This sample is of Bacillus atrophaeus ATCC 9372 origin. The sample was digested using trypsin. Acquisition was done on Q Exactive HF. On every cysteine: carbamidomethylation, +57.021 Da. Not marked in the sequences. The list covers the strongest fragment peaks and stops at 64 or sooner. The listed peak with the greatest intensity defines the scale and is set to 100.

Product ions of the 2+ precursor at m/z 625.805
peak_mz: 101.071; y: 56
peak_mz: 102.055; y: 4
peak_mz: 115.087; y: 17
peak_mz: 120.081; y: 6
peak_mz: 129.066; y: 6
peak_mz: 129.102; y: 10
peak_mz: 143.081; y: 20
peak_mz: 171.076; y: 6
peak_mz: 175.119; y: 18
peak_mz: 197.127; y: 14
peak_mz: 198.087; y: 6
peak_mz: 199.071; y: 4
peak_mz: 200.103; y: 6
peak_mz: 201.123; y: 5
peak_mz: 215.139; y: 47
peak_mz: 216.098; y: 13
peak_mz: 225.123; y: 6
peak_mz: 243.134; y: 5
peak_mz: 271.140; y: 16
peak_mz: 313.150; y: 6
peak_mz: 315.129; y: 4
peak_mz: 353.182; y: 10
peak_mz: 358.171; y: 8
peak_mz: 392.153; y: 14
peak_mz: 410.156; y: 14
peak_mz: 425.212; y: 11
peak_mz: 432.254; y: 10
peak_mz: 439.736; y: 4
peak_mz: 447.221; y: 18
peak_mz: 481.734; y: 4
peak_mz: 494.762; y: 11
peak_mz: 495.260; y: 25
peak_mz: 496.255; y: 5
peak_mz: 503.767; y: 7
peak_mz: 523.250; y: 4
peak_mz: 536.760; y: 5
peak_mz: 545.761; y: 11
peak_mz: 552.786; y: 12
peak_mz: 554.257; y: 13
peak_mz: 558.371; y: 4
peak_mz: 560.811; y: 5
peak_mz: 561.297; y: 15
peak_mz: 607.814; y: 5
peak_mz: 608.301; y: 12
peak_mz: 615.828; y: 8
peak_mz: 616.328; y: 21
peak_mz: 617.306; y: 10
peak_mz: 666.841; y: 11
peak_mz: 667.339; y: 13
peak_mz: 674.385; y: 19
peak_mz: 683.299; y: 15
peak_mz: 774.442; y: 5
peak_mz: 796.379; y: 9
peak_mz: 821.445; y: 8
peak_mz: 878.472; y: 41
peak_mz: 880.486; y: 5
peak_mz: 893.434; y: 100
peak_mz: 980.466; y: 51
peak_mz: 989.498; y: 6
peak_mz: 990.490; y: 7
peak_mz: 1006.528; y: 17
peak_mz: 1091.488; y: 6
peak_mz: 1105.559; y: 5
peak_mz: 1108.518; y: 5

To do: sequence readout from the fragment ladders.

The neutral mass of the precursor (m/z 625.805, 2+) is 1249.595 Da.

y ions read from the C-terminal end; the starting point is water plus a proton (19.018):
y1 175.119: +156.101 = R
y3 425.212: +250.093 = maybe S + Y; order not shown
y4 554.257: +129.045 = E
y5 683.299: +129.042 = E
y6 796.379: +113.080 = L/I
y7 893.434: +97.055 = P
y8 980.466: +87.032 = S
y9 1108.518: +128.052 = Q
Remainder from the last y ion to MH+: 142.08 = maybe A + A

b ladder from the N-terminus, baseline proton = 1.007:
b2 143.081: +142.074 = maybe A + A
b3 271.140: +128.059 = Q
b4 358.171: +87.031 = S

Putting the steps together: {142.074}QSPLEE{250.093}R. This is not a full sequence. L is written for L/I.

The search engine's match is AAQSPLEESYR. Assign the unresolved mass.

142.074 Da is AA, whose residues add up to 142.074.
250.093 Da is SY, whose residues add up to 250.095.
Peptide mass: 1249.594 Da (calculated).

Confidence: 99%
Annotated peaks: 175.119 = y1, 425.212 = y3, 554.257 = y4, 683.299 = y5, 796.379 = y6, 893.434 = y7, 447.221 = y7^2, 980.466 = y8, 1108.518 = y9, 143.081 = b2, 271.140 = b3, 358.171 = b4, 481.734 = y8-18^2, 1091.488 = y9-17, 545.761 = y9-18^2, 115.087 = a2, 313.150 = int QSP, 101.071 = Q immonium, 102.055 = E immonium